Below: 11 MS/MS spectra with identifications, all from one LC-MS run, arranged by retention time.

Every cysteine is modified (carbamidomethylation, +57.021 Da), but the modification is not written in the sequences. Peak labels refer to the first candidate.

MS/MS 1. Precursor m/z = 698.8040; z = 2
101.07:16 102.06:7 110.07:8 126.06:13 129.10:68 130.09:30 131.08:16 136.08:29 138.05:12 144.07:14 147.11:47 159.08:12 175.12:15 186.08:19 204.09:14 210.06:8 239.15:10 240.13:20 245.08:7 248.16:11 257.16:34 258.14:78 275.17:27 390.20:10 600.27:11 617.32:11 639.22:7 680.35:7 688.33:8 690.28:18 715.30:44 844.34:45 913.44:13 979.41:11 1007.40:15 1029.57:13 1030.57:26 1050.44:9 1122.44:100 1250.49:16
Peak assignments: 147.11 (y1 +K) | 275.17 (y2 +Q) | 390.20 (y3 +D) | 600.27 (b5) | 715.30 (b6 +D) | 844.34 (b7 +E) | 1007.40 (b8 +Y) | 1122.44 (b9 +D) | 1250.49 (b10 +Q) | 129.10 (y1-H2O) | 130.09 (y1-NH3) | 257.16 (y2-H2O) | 258.14 (y2-NH3) | 979.41 (a8) | 690.28 (parent-NH3^2) | 245.08 (int. ED) | 101.07 (imm(Q)) | 102.06 (imm(E)) | 136.08 (imm(Y))
Sequence: ARNEEDEYDQK
How sure: 0.99
Chemical formula: C56H85N17O25
Protein's organism: Caenorhabditis elegans
Order not fixed by the main ion series: A1-E5

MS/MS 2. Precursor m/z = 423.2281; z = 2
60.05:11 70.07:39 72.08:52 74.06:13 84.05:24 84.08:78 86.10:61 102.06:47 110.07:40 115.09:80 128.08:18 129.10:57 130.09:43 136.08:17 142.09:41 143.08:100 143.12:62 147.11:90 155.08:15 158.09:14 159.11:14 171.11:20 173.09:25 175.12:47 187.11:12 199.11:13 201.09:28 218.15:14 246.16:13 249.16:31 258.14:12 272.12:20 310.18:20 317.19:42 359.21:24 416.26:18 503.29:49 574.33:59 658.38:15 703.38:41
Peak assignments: 175.12 (y1 +R) | 246.16 (y2 +A) | 317.19 (y3 +A) | 416.26 (y4 +V) | 503.29 (y5 +S) | 574.33 (y6 +A) | 703.38 (y7 +E) | 143.08 (b2 +AA) | 272.12 (b3 +E) | 158.09 (y1-NH3) | 115.09 (a2) | 258.14 (int. ASV) | 60.05 (imm(S)) | 72.08 (imm(V)) | 84.05 (imm(E-H2O)) | 102.06 (imm(E))
Sequence: AAEASVAAR
How sure: 0.99
Chemical formula: C34H60N12O13
Protein's organism: Caenorhabditis elegans
Order not fixed by the main ion series: none

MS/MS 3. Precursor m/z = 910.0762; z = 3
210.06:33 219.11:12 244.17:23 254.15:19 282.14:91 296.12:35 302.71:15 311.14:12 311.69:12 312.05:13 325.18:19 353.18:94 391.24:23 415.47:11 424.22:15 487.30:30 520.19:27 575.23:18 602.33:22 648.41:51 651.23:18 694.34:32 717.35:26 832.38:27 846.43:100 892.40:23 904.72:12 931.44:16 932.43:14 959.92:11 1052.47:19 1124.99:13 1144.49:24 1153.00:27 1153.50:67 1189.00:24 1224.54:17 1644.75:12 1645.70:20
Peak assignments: 487.30 (y4) | 602.33 (y5 +D) | 717.35 (y6 +D) | 832.38 (y7 +D) | 931.44 (y8 +V) | 959.92 (y20^2) | 1052.47 (y23^2 +GGA) | 1153.00 (y26^2 +GGS) | 282.14 (b3 +[Gln->pyro-Glu]-QAV) | 353.18 (b4 +A) | 424.22 (b5 +A) | 1144.49 (y26-NH3^2) | 254.15 (a3) | 325.18 (a4) | 1153.50 (y26^2+i)
Sequence: [Gln->pyro-Glu]-QAVAAGGSGGAHHGAGGAGGGNDVDDDLQAR
How sure: 0.90
Chemical formula: C108H166N40O44
Protein's organism: Caenorhabditis elegans
Order not fixed by the main ion series: Q1-V3, G6-S8, G9-A11, H12-D23, L28-R31

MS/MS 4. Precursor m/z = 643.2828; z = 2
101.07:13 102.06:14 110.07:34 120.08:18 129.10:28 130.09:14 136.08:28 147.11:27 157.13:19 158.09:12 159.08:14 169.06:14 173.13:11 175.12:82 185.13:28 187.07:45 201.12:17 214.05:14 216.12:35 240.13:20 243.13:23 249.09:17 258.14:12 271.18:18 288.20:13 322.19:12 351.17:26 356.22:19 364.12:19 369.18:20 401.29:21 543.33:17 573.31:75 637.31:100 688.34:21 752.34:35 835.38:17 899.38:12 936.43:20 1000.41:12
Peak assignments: 175.12 (y1 +R) | 322.19 (y2 +F) | 637.31 (y5 +PAM[Oxidation]) | 752.34 (y6 +D) | 899.38 (y7 +M[Oxidation]) | 1000.41 (y8 +T) | 187.07 (b2 +EG) | 158.09 (y1-NH3) | 573.31 (y5-CH4SO) | 688.34 (y6-CH4SO) | 835.38 (y7-CH4SO) | 936.43 (y8-CH4SO) | 169.06 (b2-H2O) | 369.18 (b4-H2O) | 102.06 (a1) | 159.08 (a2) | 258.14 (a3) | 173.13 (int. VT-CO) | 201.12 (int. VT) | 249.09 (int. TM[Oxidation]) | 364.12 (int. TM[Oxidation]D) | 120.08 (imm(F))
Sequence: EGVTM[Oxidation]DPAM[Oxidation]FR
How sure: 0.99
Chemical formula: C53H84N14O19S2
Protein's organism: Caenorhabditis elegans
Order not fixed by the main ion series: E1-G2, P7-M9

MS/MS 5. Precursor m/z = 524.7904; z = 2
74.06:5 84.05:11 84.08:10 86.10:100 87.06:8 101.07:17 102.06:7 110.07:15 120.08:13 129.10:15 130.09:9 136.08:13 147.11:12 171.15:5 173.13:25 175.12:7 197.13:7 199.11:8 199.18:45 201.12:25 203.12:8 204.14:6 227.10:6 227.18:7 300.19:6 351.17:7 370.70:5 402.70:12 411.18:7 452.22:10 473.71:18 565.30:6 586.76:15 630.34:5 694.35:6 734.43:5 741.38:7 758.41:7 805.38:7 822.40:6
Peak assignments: 147.11 (y1 +K) | 204.14 (y2 +G) | 351.17 (y3 +M[Oxidation]) | 452.22 (y4 +T) | 565.30 (y5 +L) | 694.35 (y6 +E) | 822.40 (y7 +Q) | 227.18 (b2 +LI) | 129.10 (y1-H2O) | 130.09 (y1-NH3) | 630.34 (y6-CH4SO) | 758.41 (y7-CH4SO) | 805.38 (y7-NH3) | 402.70 (y7-H2O^2) | 199.18 (a2) | 74.06 (imm(T)) | 84.05 (imm(E-H2O)) | 84.08 (imm(K-NH3)) | 86.10 (imm(L/I)) | 101.07 (imm(Q)) | 102.06 (imm(E))
Sequence: LIQELTM[Oxidation]GK
How sure: 0.99
Chemical formula: C45H81N11O15S
Protein's organism: Caenorhabditis elegans
Order not fixed by the main ion series: none

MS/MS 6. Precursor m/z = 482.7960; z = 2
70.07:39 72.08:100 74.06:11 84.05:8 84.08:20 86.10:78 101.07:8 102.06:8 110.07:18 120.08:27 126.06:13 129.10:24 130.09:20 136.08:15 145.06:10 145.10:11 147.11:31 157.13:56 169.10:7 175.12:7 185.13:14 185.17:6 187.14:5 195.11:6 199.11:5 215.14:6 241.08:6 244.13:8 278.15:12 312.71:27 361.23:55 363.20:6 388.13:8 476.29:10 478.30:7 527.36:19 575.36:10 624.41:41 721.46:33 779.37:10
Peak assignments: 147.11 (y1 +K) | 527.36 (y5) | 624.41 (y6 +P) | 312.71 (y6^2) | 721.46 (y7 +P) | 361.23 (y7^2) | 145.06 (b2 +SG) | 244.13 (b3 +V) | 129.10 (y1-H2O) | 130.09 (y1-NH3) | 157.13 (int. AL-CO) | 169.10 (int. PA) | 185.13 (int. AL) | 195.11 (int. PP) | 363.20 (int. PPPA) | 476.29 (int. PPPAL) | 478.30 (int. PPALV) | 575.36 (int. PPPALV) | 70.07 (imm(P)) | 72.08 (imm(V)) | 84.08 (imm(K-NH3)) | 86.10 (imm(L/I))
Sequence: SGVPPPALVK
How sure: 0.98
Chemical formula: C45H77N11O12
Protein's organism: Caenorhabditis elegans
Order not fixed by the main ion series: S1-G2, P6-V9

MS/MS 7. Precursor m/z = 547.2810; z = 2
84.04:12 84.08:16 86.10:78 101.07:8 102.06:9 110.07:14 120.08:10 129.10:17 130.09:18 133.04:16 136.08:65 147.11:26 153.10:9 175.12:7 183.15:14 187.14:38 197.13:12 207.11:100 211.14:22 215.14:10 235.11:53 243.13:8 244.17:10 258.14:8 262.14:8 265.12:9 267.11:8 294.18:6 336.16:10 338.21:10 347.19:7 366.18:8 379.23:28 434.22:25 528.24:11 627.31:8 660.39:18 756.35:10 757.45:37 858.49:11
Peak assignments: 147.11 (y1 +K) | 262.14 (y2 +D) | 528.24 (y4 +HE) | 627.31 (y5 +V) | 756.35 (y6 +E) | 338.21 (b3 +[Gln->pyro-Glu]-QLI) | 129.10 (y1-H2O) | 130.09 (y1-NH3) | 207.11 (b2-H2O) | 84.04 (a1) | 197.13 (a2) | 366.18 (int. EVH) | 84.08 (imm(K-NH3)) | 86.10 (imm(L/I)) | 101.07 (imm(Q)) | 102.06 (imm(E)) | 110.07 (imm(H))
Sequence: [Gln->pyro-Glu]-QLIEVHEDK
How sure: 0.99
Chemical formula: C48H76N12O17
Protein's organism: Caenorhabditis elegans
Order not fixed by the main ion series: Q1-I3, H6-E7

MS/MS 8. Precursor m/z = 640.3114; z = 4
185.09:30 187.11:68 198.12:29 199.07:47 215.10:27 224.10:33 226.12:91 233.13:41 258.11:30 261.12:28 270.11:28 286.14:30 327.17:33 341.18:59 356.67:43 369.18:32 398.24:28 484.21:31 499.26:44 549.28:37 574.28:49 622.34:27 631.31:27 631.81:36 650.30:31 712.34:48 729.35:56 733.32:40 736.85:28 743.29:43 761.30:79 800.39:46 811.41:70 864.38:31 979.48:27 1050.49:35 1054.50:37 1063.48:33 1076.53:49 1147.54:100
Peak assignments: 499.26 (y4) | 729.35 (y6 +TE) | 800.39 (y7 +A) | 1050.49 (y9 +SY) | 1147.54 (y10 +P) | 574.28 (y10^2) | 979.48 (y17^2) | 356.67 (y6-NH3^2) | 199.07 (b2-H2O) | 270.11 (b3-H2O) | 369.18 (b4-H2O) | 484.21 (b5-H2O) | 286.14 (int. AVD) | 549.28 (int. PVSHQ) | 712.34 (int. PVSHQY)
Sequence: ESAVDVPVSHQYVPSYATESHQK
How sure: 0.90
Chemical formula: C112H168N30O39
Protein's organism: Caenorhabditis elegans
Order not fixed by the main ion series: E1-V6, P7-V13, S15-Y16, T18-E19, S20-K23

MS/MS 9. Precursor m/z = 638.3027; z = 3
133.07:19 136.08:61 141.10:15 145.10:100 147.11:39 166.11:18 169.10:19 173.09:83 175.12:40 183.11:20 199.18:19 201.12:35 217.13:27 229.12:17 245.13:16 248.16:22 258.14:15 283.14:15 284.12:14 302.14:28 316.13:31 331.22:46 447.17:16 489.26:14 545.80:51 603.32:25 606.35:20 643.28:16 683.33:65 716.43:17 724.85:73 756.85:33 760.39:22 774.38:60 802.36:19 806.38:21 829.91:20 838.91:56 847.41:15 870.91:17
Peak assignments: 175.12 (y1 +R) | 331.22 (y2 +R) | 166.11 (y2^2) | 489.26 (y8^2) | 545.80 (y9^2 +I) | 603.32 (y10^2 +D) | 683.33 (y11^2 +C) | 756.85 (y12^2 +M[Oxidation]) | 806.38 (y13^2 +V) | 870.91 (y14^2 +E) | 173.09 (b2 +TA) | 302.14 (b3 +E) | 847.41 (y7-NH3) | 724.85 (y12-CH4SO^2) | 774.38 (y13-CH4SO^2) | 838.91 (y14-CH4SO^2) | 284.12 (b3-H2O) | 145.10 (a2) | 201.12 (int. EV-CO) | 229.12 (int. EV)
Sequence: TAEVM[Oxidation]CDILAFEADRR
How sure: 0.99
Chemical formula: C79H129N23O28S2
Protein's organism: Caenorhabditis elegans
Order not fixed by the main ion series: T1-A2, L9-D14

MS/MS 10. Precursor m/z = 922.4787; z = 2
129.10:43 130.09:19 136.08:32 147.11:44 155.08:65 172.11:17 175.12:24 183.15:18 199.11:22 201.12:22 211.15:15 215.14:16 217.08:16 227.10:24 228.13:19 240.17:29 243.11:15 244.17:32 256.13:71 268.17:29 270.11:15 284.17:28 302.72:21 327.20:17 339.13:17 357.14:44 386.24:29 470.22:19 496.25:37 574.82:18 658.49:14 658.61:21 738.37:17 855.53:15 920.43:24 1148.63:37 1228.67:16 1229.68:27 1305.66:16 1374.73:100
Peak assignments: 147.11 (y1 +K) | 284.17 (y2 +H) | 496.25 (y4 +PD) | 738.37 (y6 +IE) | 1148.63 (y10) | 574.82 (y10^2) | 1374.73 (y12 +PE) | 357.14 (b4) | 470.22 (b5 +L) | 129.10 (y1-H2O) | 130.09 (y1-NH3) | 339.13 (b4-H2O) | 268.17 (int. PGL)
Sequence: DSPGLPEPTIVIEPDHK
How sure: 0.90
Chemical formula: C82H130N20O28
Order not fixed by the main ion series: D1-G4, P6-E7, P8-V11, I12-E13, P14-D15

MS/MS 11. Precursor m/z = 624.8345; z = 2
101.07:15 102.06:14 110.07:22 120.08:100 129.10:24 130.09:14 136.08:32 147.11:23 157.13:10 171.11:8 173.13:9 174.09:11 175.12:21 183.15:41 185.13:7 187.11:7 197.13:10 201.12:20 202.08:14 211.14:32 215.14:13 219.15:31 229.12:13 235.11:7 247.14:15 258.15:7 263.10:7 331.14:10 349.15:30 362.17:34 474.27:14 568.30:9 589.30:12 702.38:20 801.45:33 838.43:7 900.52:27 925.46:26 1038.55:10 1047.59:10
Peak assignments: 175.12 (y1 +R) | 474.27 (y4 +ELG) | 589.30 (y5 +D) | 702.38 (y6 +I) | 801.45 (y7 +V) | 900.52 (y8 +V) | 1047.59 (y9 +F) | 202.08 (b2 +NS) | 349.15 (b3 +F) | 331.14 (b3-H2O) | 174.09 (a2) | 102.06 (imm(E)) | 120.08 (imm(F))
Sequence: NSFVVIDELGR
How sure: 0.99
Chemical formula: C55H89N15O18
Protein's organism: Caenorhabditis elegans
Order not fixed by the main ion series: N1-S2, E8-G10

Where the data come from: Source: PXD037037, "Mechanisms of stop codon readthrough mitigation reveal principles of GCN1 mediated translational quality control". Species listed for the study: Caenorhabditis elegans and Homo sapiens. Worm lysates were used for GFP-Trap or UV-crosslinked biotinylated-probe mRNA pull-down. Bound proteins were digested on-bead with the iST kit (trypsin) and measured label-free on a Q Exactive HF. The protease used was trypsin. The mass spectrometer used was Q Exactive HF, with HCD as the fragmentation method.